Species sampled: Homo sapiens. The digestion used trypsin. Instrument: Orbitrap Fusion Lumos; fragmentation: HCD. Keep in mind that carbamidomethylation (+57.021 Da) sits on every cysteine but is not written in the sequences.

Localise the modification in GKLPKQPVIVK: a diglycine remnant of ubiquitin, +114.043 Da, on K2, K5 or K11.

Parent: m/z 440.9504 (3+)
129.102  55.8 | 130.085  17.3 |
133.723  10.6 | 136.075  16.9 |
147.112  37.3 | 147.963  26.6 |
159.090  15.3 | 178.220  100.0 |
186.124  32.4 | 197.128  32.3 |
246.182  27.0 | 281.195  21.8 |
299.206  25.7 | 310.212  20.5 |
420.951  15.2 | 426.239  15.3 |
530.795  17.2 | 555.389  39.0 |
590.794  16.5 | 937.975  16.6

Supporting ion data: b2 at 186.124 and b3 at 299.206. Fit: K5, not K2. Supporting ion data: y1 at 147.112, y2 at 246.182 and y5 at 555.389. Fit: K5, not K11. site: K5 | peptide: GKLPK(gg)QPVIVK.

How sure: confident
Peaks accounted for: {"y1-H2O": 129.102, "y1-NH3": 130.085, "y1": 147.112, "b2": 186.124, "y2": 246.182, "b3-H2O": 281.195, "b3": 299.206, "PVI internal": 310.212, "y5": 555.389}